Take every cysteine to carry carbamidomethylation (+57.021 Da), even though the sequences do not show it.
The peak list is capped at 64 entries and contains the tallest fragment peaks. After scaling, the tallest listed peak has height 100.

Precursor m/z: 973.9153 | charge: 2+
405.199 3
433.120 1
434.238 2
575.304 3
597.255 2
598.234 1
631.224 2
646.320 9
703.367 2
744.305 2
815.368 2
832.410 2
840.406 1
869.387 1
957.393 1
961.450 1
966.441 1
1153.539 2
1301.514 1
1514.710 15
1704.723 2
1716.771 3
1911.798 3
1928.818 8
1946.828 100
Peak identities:
| m/z | ion |
|---|---|
| 434.238 | y3 |
| 646.320 | y5 |
| 840.406 | y7 |
| 1153.539 | y10 |
| 1514.710 | y13 |
| 815.368 | y14^2 |
| 1716.771 | y15 |
| 433.120 | b4 |
| 631.224 | b6 |
| 1301.514 | b12 |
| 1946.828 | parent |
Sequence: N(deam)DSDPTYGQQGHPN(deam)TWK, fairly high
PTMs: deamidation on N1 and deamidation on N14 | Elemental formula: C83H115N23O32 | Error: +4.2 ppm | Bond coverage: 8 of 16 | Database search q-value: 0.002 | Species: Homo sapiens | Neutral mass: 1945.816 Da | Residues whose order the peaks leave open: N1-D2, P5-T6, G8-Q10, G11-H12, P13-N14, T15-K17

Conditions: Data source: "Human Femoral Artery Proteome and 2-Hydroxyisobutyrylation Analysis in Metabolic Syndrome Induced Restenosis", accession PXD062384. Source organism: Homo sapiens. The study examines how metabolic syndrome relates to restenosis after stenting in peripheral arterial disease, profiling the proteome and lysine 2-hydroxyisobutyrylation (Khib) in human femoral artery tissue. Whole-proteome and Khib-modified peptide analyses were performed on restenotic vessels from patients with and without metabolic syndrome. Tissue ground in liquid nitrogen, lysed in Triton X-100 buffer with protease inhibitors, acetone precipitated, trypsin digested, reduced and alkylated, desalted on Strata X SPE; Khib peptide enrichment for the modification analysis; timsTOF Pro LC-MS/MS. Protein digestion was performed with trypsin. Acquisition instrument: timsTOF Pro. Multiply charged fragments may be listed at their singly charged m/z, since the data were charge-deconvoluted.